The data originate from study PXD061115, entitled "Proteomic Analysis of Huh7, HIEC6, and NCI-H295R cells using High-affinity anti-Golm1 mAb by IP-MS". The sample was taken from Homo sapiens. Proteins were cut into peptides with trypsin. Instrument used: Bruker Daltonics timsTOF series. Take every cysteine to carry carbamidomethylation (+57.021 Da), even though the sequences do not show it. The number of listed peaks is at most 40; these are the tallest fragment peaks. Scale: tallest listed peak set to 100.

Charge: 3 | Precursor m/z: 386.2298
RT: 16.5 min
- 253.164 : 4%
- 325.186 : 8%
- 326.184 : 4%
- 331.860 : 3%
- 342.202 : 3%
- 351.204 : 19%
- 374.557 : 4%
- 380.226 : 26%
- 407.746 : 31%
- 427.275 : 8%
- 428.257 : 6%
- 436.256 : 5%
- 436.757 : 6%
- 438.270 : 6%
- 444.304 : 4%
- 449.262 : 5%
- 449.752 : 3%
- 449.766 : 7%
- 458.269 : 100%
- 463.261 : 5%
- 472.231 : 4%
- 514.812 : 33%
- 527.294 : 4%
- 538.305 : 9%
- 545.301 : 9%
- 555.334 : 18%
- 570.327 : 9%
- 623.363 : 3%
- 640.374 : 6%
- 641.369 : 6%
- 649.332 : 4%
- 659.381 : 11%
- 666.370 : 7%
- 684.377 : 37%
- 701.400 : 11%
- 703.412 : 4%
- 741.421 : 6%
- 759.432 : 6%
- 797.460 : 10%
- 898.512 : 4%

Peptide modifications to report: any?
No, there is none to report.

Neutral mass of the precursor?
That works out to 1155.668 Da: (m/z − 1.00728) × 3.

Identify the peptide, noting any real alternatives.
1) QLTLEQLRR 0.99

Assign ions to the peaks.
b3-H2O at 325.186 | y5-H2O 2+ at 342.202 | y5 2+ at 351.204 | precursor-H2O 3+ at 380.226 | y6 2+ at 407.746 | y3-NH3 at 427.275 | b4-H2O at 438.270 | y3 at 444.304 | y7-H2O 2+ at 449.262 | y7-NH3 2+ at 449.752 | y7 2+ at 458.269 | y8 2+ at 514.812 | internal EQLR at 527.294 | y4-NH3 at 555.334 | y5-NH3 at 684.377 | y5 at 701.400 | y6-NH3 at 797.460 | y7-NH3 at 898.512